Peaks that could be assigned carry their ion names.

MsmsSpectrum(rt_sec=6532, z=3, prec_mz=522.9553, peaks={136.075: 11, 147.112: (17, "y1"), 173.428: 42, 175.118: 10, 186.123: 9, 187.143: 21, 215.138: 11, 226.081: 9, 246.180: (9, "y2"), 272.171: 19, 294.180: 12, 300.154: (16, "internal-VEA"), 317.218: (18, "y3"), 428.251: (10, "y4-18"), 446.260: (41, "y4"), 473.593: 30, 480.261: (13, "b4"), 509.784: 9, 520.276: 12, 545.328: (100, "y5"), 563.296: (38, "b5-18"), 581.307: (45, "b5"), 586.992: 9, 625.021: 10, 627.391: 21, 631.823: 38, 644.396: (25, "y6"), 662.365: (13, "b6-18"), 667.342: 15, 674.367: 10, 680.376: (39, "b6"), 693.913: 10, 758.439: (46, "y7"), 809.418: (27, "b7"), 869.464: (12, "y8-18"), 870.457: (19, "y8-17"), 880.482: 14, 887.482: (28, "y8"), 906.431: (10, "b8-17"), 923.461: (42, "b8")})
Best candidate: KFGFTVENVVEAVK
Confidence: secure, 99%
Could also be: none
Elemental formula: C73H115N17O21
Calculated monoisotopic mass: 1565.8453 Da
Precursor error: -0.8 ppm
Bond coverage: 10 of 13
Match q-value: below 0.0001
Protein match: Transketolase (tkt, A0ABV1DCG3)
Position in protein: 645-658
Species: Enterocloster hominis

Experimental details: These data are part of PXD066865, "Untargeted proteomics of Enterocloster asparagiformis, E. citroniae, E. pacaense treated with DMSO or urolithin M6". Peptides were produced with trypsin as the protease. Mass spectrometer used: Orbitrap Fusion.